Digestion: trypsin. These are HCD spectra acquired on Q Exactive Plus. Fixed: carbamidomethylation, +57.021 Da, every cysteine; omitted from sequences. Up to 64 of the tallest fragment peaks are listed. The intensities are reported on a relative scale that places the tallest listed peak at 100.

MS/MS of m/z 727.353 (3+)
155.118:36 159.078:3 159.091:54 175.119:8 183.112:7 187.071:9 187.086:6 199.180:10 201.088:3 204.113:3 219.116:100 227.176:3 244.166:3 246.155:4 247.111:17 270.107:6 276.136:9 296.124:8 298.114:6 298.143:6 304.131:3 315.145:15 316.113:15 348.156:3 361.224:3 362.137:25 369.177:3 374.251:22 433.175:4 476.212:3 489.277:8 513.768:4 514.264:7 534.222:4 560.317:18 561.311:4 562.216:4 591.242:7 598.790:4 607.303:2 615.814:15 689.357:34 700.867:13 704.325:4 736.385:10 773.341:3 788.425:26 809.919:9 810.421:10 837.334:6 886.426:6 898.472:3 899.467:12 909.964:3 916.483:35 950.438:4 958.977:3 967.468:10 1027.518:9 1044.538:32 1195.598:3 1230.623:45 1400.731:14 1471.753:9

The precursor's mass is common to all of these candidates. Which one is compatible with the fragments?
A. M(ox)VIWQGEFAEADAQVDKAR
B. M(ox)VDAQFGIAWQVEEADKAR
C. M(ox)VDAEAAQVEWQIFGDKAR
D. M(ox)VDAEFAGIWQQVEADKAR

It is D, M(ox)VDAEFAGIWQQVEADKAR. Count the b and y ions that match: 6 for A, 12 for B, 11 for C and 22 for D.

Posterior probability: 0.99
Peak labels: 159.078 -> internal DA-CO; 159.091 -> Imm-W; 175.119 -> y1; 183.112 -> b2-CH4SO; 187.071 -> internal DA; 201.088 -> internal AE; 219.116 -> a2; 246.155 -> y2; 247.111 -> b2; 276.136 -> internal FAG; 315.145 -> internal WQ; 316.113 -> internal DAE; 348.156 -> internal AEF; 362.137 -> b3; 369.177 -> b4-CH4SO; 374.251 -> y3; 433.175 -> b4; 489.277 -> y4; 513.768 -> y9-H2O²⁺; 514.264 -> y9-NH3²⁺; 534.222 -> a5; 560.317 -> y5; 562.216 -> b5; 607.303 -> y10-NH3²⁺; 615.814 -> y10²⁺; 689.357 -> y6; 700.867 -> y12²⁺; 736.385 -> y13²⁺; 773.341 -> b8-CH4SO; 788.425 -> y7; 809.919 -> y14²⁺; 810.421 -> y14²⁺ M+1; 886.426 -> b9-CH4SO; 898.472 -> y8-H2O; 909.964 -> y16²⁺; 916.483 -> y8; 967.468 -> y17²⁺; 1027.518 -> y9-NH3; 1044.538 -> y9; 1230.623 -> y10; 1400.731 -> y12; 1471.753 -> y13